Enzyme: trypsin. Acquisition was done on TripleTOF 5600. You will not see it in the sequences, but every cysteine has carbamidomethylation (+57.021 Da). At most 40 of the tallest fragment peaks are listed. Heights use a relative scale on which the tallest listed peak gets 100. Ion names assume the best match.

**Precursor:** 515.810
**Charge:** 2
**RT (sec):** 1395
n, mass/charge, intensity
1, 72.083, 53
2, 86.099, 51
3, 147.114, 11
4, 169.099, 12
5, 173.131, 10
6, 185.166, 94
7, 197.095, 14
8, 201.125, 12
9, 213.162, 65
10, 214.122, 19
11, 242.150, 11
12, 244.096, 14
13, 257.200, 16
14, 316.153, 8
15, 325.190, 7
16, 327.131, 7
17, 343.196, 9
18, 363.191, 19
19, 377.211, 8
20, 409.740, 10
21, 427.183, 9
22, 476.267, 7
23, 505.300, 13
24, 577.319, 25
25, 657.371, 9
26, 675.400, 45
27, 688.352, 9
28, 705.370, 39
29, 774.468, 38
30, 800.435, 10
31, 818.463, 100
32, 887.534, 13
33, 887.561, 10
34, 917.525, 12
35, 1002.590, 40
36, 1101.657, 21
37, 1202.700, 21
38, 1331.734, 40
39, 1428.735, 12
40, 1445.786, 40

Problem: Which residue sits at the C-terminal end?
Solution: Lysine, symbol K.

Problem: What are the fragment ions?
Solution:
| m/z | ion |
|---|---|
| 147.114 | y1 +K |
| 363.191 | y3 +TD |
| 476.267 | y4 +I |
| 577.319 | y5 +T |
| 705.370 | y6 +Q |
| 818.463 | y7 +L |
| 409.740 | y7(2+) |
| 917.525 | y8 +V |
| 213.162 | b2 +LV |
| 688.352 | y6-NH3 |
| 185.166 | a2 |
| 242.150 | LQ internal |
| 325.190 | LQT-H2O internal |
| 343.196 | LQT internal |
| 72.083 | V immonium |
| 86.099 | L/I immonium |

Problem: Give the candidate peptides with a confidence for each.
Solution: LVLQTITDK
Posterior probability: 0.99
Likely interfering peptide: VNETVDIVGIKTEK (3+), giving y4 505.300, y6 675.400, y7 774.468, y8 887.561, y9 1002.590, y10 1101.657, y11 1202.700, y13 1445.786